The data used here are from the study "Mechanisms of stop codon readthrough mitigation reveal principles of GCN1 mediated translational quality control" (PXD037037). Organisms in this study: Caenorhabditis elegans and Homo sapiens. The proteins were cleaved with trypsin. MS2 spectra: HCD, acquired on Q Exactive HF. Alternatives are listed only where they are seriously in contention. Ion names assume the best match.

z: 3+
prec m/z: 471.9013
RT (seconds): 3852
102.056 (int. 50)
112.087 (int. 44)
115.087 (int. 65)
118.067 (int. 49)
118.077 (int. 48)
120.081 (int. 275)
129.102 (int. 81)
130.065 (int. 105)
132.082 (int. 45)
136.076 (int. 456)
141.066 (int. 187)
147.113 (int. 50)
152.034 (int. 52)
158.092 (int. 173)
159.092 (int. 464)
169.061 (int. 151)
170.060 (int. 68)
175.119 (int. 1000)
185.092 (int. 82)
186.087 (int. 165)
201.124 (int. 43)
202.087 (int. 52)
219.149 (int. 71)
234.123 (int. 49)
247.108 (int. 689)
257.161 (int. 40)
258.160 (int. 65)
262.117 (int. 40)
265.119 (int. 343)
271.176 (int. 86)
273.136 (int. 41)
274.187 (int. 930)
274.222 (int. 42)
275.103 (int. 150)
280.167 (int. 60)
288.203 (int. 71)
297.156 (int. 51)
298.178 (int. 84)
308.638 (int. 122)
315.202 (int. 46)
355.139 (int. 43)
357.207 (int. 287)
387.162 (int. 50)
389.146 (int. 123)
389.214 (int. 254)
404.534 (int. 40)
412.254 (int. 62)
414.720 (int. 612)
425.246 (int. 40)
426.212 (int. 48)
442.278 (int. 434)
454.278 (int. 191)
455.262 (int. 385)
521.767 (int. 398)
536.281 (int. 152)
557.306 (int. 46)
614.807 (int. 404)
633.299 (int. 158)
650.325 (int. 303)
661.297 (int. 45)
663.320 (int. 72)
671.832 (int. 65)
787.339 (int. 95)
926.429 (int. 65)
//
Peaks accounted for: 175.12 (y1 +R), 288.20 (y2 +I), 442.28 (y4 +GP), 557.31 (y5 +D), 357.21 (y6²⁺ +R), 414.72 (y7²⁺ +D), 521.77 (y9²⁺ +VD), 614.81 (y10²⁺ +W), 671.83 (y11²⁺ +N), 186.09 (b2 +AN), 271.18 (y2-NH3), 425.25 (y4-NH3), 926.43 (y8-NH3), 663.32 (y11-NH3²⁺), 169.06 (b2-NH3), 355.14 (b3-NH3), 158.09 (a2), 387.16 (internal DDR), 426.21 (internal RDGP), 112.09 (imm(R-NH3)), 159.09 (imm(W))
Sequences that fit:
- ANWVDDRDGPIR 0.99
Calculated mass: 1412.6797 Da
Mass error: +1.7 ppm